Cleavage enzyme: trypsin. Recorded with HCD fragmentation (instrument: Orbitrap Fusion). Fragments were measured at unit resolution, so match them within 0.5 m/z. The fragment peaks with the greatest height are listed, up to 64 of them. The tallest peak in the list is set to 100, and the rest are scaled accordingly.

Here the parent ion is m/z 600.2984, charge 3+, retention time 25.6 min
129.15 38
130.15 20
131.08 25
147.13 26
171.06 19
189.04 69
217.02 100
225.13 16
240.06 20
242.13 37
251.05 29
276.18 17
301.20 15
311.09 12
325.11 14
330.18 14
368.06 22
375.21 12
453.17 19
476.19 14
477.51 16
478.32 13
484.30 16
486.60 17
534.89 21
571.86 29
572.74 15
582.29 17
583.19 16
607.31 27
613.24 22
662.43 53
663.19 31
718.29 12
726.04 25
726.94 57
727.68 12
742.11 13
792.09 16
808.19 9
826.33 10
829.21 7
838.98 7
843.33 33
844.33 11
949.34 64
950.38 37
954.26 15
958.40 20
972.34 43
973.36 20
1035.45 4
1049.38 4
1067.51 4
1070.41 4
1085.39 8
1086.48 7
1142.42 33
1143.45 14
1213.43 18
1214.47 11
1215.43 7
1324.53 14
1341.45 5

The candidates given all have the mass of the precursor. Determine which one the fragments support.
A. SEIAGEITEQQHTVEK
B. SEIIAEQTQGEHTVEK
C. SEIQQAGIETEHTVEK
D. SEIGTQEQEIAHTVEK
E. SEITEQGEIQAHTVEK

SEIQQAGIETEHTVEK, option C. Ion types: b and y; matched: 11 for A, 10 for B, 19 for C, 9 for D and 9 for E.

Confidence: firm
Annotated peaks:
  147.13 y1
  276.18 y2
  375.21 y3
  476.19 y4
  613.24 y5
  843.33 y7
  972.34 y8
  486.60 y8^2+
  325.11 y8^3+
  1085.39 y9
  1142.42 y10
  571.86 y10^2+
  1213.43 y11
  607.31 y11^2+
  1341.45 y12
  792.09 y14^2+
  217.02 b2
  330.18 b3
  662.43 b12^2+
  826.33 y7-NH3
  1067.51 y9-H2O
  1324.53 y12-NH3
  189.04 a2
  844.33 y7 isotope
  973.36 y8 isotope
  1086.48 y9 isotope
  1143.45 y10 isotope
  1214.47 y11 isotope